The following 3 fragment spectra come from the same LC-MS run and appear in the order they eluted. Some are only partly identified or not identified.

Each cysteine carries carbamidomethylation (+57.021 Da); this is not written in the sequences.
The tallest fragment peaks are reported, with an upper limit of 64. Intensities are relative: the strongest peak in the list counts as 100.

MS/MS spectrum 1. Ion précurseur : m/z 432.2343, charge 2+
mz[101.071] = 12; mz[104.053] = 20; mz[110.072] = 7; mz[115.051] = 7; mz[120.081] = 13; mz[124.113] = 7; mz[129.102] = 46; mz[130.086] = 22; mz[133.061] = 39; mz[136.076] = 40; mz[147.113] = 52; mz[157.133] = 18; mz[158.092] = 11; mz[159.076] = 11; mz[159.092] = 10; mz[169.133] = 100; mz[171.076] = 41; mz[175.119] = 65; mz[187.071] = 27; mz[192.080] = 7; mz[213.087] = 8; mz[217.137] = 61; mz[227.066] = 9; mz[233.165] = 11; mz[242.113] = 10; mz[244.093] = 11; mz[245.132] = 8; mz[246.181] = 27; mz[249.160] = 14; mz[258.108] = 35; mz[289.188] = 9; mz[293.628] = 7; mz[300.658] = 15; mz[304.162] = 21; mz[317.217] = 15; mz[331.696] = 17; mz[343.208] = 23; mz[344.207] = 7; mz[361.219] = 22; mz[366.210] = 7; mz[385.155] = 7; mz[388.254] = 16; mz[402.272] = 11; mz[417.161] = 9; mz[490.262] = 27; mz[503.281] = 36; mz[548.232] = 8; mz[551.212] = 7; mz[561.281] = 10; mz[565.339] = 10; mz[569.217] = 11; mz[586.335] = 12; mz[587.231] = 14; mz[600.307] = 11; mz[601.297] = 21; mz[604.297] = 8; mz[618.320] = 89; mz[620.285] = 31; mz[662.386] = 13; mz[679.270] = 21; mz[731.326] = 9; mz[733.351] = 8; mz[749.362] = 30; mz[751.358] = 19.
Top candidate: GGSPYIAAK, highly likely
Bond coverage: 6 of 8
From protein: Mitochondrial import inner membrane translocase subunit TIM14 (Dnajc19, Q9CQV7)
Ion assignments:
m/z 147.113: y1
m/z 289.188: y3
m/z 402.272: y4
m/z 565.339: y5
m/z 662.386: y6
m/z 331.696: y6++
m/z 115.051: b2
m/z 129.102: y1-H2O
m/z 130.086: y1-NH3
m/z 366.210: y7-H2O++
m/z 136.076: imm Y

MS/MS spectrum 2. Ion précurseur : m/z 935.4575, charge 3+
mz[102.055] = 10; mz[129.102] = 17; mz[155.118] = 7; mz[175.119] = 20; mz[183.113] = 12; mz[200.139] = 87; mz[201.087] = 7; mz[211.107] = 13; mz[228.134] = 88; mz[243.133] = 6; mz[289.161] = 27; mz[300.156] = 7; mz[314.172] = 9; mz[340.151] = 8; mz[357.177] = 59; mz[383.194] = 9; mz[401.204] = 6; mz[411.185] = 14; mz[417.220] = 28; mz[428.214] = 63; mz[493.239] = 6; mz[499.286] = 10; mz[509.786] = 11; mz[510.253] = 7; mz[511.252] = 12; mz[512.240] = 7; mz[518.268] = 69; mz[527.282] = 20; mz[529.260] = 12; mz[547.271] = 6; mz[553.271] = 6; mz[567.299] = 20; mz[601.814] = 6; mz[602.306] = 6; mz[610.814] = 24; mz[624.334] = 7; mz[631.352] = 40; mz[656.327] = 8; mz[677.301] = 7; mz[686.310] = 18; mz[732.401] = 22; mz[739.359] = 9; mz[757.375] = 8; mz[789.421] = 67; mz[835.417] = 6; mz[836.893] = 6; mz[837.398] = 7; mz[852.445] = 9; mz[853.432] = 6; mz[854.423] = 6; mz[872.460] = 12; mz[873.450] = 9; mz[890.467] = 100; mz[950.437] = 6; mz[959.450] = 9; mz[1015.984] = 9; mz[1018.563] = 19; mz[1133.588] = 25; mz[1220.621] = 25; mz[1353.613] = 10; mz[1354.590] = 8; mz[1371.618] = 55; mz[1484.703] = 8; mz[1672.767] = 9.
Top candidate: unknown

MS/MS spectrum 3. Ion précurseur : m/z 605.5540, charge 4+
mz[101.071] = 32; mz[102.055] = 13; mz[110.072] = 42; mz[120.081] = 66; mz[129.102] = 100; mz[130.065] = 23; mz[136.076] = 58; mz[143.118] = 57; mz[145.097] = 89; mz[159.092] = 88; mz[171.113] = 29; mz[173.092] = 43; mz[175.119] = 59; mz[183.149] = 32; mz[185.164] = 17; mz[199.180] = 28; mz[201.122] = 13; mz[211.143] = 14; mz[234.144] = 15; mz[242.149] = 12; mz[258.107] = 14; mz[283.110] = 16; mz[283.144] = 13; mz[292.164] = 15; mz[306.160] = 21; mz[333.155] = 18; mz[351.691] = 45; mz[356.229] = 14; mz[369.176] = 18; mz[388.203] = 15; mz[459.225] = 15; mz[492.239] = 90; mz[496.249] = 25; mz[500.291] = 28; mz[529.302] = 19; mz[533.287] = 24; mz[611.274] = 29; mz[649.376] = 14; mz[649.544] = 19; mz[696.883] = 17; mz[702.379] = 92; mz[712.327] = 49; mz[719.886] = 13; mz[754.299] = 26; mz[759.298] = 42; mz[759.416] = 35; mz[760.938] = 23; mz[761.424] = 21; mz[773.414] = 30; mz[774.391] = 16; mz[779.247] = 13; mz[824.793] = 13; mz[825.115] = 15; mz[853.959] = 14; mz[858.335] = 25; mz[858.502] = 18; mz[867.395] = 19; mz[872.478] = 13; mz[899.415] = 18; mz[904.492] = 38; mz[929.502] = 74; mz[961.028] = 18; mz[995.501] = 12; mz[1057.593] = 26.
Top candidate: M(+15.99)YKEEGLNAFYKGVAPLWMR, almost certain
Bond coverage: 10 of 19
From protein: Solute carrier family 25 member 3 (Slc25a3, Q8VEM8)
Ion assignments:
m/z 175.119: y1
m/z 306.160: y2
m/z 492.239: y3
m/z 702.379: y5
m/z 351.691: y5++
m/z 773.414: y6
m/z 872.478: y7
m/z 929.502: y8
m/z 1057.593: y9
m/z 529.302: y9++
m/z 719.886: y12++
m/z 867.395: b7
m/z 283.110: a2
m/z 333.155: internal-NAF
m/z 356.229: internal-KGVA
m/z 102.055: imm E
m/z 120.081: imm F
m/z 136.076: imm Y
m/z 159.092: imm W

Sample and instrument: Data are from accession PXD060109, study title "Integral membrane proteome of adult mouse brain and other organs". Derived from Mus musculus. Sample conditions: genotype: wild type; material: kidney; extract: integral membrane fraction (carbonate-extracted); time: adult. Protease: trypsin.